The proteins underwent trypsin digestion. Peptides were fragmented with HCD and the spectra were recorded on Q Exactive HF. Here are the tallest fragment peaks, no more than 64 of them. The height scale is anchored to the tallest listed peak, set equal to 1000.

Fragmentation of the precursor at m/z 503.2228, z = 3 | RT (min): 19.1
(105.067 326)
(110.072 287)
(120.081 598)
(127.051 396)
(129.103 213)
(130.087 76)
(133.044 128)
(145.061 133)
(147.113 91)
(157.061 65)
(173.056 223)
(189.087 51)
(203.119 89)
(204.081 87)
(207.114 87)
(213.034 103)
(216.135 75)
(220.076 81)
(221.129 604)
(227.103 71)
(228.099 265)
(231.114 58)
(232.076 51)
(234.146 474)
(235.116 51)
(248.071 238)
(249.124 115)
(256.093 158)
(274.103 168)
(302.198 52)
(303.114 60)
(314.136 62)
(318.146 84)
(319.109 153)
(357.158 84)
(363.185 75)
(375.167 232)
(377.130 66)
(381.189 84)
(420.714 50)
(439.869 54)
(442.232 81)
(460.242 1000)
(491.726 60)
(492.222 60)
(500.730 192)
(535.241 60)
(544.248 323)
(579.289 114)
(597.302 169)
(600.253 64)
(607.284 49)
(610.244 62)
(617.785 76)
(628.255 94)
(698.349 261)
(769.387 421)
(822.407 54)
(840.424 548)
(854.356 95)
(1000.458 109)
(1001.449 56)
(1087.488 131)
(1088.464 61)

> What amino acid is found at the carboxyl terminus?
It is lysine (K).

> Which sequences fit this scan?
GDTFSC(+57.02)AATHPESK (very strong, 99%)

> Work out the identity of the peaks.
y1 = 147.11, y2 = 234.15, y3 = 363.19, y4 = 460.24, y5 = 597.30, y6 = 698.35, y7 = 769.39, y8 = 840.42, y8++ = 420.71, y9 = 1000.46, y9++ = 500.73, y10 = 1087.49, y10++ = 544.25, y11++ = 617.79, b2 = 173.06, b3 = 274.10, y1-H2O = 129.10, y1-NH3 = 130.09, y2-H2O = 216.14, y4-H2O = 442.23, y5-H2O = 579.29, y8-H2O = 822.41, y9-H2O++ = 491.73, y9-NH3++ = 492.22, y10-H2O++ = 535.24, b3-H2O = 256.09, a2 = 145.06, internal C(+57.02)A-CO = 204.08, internal SC(+57.02)-CO = 220.08, internal TF-CO = 221.13, internal PE = 227.10, internal TF-H2O = 231.11, internal C(+57.02)A = 232.08, internal SC(+57.02) = 248.07, internal TF = 249.12, internal C(+57.02)AA = 303.11, internal PES = 314.14, internal SC(+57.02)A = 319.11, internal AATH = 381.19, immonium H = 110.07, immonium F = 120.08, immonium C(cam) = 133.04

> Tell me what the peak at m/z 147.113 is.
At m/z 147.113 the ion is y1, which denotes the last residue (K), charge 1+.

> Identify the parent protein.
Ig-like domain-containing protein (A0A452QNL4, Ursus americanus), residues 350 to 363 (other genes whose proteins hold it: 8).

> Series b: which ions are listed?
b2 and b3.

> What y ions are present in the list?
y1, y2, y3, y4, y5, y6, y7, y8, y9, y10 and y11.